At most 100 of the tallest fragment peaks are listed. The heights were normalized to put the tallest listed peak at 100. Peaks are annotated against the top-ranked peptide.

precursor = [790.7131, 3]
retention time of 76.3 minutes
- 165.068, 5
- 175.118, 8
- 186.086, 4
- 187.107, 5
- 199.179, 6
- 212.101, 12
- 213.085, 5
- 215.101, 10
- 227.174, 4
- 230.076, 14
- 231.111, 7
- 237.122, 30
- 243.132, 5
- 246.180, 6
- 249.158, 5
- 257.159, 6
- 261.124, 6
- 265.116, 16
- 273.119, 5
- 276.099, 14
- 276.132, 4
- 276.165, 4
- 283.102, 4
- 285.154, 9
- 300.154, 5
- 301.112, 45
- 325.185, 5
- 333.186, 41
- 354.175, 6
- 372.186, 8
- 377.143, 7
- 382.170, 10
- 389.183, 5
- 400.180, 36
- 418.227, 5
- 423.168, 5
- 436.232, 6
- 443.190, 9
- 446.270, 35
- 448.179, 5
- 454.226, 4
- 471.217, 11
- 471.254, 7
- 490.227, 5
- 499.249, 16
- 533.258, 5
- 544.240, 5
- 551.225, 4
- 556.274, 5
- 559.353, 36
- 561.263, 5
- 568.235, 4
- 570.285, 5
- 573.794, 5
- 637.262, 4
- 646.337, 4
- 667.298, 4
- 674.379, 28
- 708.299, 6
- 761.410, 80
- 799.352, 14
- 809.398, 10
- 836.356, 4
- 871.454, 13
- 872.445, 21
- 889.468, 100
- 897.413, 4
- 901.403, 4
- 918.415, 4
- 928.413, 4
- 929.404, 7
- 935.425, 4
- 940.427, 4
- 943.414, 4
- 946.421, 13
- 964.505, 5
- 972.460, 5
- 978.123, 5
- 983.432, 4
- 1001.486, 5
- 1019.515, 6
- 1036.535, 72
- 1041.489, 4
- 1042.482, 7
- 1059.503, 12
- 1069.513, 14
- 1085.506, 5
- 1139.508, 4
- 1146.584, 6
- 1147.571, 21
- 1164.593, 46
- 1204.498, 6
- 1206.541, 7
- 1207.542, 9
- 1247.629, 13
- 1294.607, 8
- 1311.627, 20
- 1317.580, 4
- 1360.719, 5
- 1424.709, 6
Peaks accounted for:
175.118 y1
186.086 int GGA
187.107 a2
199.179 int IL-CO
215.101 b2
227.174 int IL
230.076 int N[+0.9840]N
261.124 int LM[+15.9949]
276.099 int M[+15.9949]Q
276.132 int QF
276.165 y2
285.154 int GGAV
301.112 int AN[+0.9840]N
333.186 y3
372.186 a5
377.143 int N[+0.9840]NF
382.170 b5-H2O
389.183 int LM[+15.9949]Q
400.180 b5
423.168 int M[+15.9949]QF
436.232 y8-H2O++
446.270 y4
448.179 int AN[+0.9840]NF
471.254 a6
490.227 int N[+0.9840]NFL
499.249 b6
551.225 int M[+15.9949]QFQ
559.353 y5
570.285 b7
573.794 y10-H2O++
667.298 b8-H2O
674.379 y6
761.410 y7
799.352 b9
871.454 y8-H2O
872.445 y8-NH3
889.468 y8
928.413 b10-H2O
946.421 b10
1019.515 y9-NH3
1036.535 y9
1041.489 b11-H2O
1042.482 b11-NH3
1059.503 b11
1069.513 y20-H2O++
1146.584 y10-H2O
1147.571 y10-NH3
1164.593 y10
1206.541 b12
1207.542 b12 13C
1247.629 y11-CH4SO
1294.607 y11-NH3
1311.627 y11
1317.580 b13-NH3
1360.719 y12-CH4SO
1424.709 y12
Best hit: VDGGAVAN[+0.9840]NFLM[+15.9949]QFQSDILGTR (toss-up) / VDGGAVANN[+0.9840]FLM[+15.9949]QFQSDILGTR (toss-up)

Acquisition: Cleaved with trypsin. Peptides were fragmented with HCD and the spectra were recorded on Orbitrap Fusion Lumos.